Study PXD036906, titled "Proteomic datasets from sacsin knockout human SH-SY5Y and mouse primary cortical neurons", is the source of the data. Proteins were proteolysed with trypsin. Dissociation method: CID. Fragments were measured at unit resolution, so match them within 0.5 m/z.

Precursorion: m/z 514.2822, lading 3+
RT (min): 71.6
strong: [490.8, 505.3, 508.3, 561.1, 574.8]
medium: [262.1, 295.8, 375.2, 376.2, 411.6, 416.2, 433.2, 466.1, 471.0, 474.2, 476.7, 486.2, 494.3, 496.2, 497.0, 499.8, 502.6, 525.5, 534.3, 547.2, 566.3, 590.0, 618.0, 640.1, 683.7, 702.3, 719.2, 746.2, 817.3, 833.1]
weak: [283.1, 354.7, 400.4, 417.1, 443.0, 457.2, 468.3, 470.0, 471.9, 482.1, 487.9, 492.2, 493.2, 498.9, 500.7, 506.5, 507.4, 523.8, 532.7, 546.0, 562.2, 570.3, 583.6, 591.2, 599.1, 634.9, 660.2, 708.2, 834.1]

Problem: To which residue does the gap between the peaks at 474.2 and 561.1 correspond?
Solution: The gap comes to 86.9. The residue that fits is serine (S), residue mass 87.0.

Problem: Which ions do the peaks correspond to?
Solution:
262.1 y2 +SR
375.2 y3 +I
474.2 y4 +V
561.1 y5 +S
708.2 y6 +F
354.7 y6++
411.6 y7++ +N
599.1 y10++ +FVE
719.2 b4
490.8 b6++ +NF
534.3 b7++ +S
583.6 b8++ +V
683.7 b10++ +IS
574.8 b8-H2O++
508.3 precursor-H2O+++

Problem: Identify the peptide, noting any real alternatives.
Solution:
  (+229.16)-NFVENFSVISR | high

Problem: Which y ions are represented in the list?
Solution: y2, y3, y4, y5, y6, y7 and y10.

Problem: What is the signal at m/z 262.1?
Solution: The ion y2 gives the peak at m/z 262.1; it corresponds to the last 2 residues (SR), charge 1+.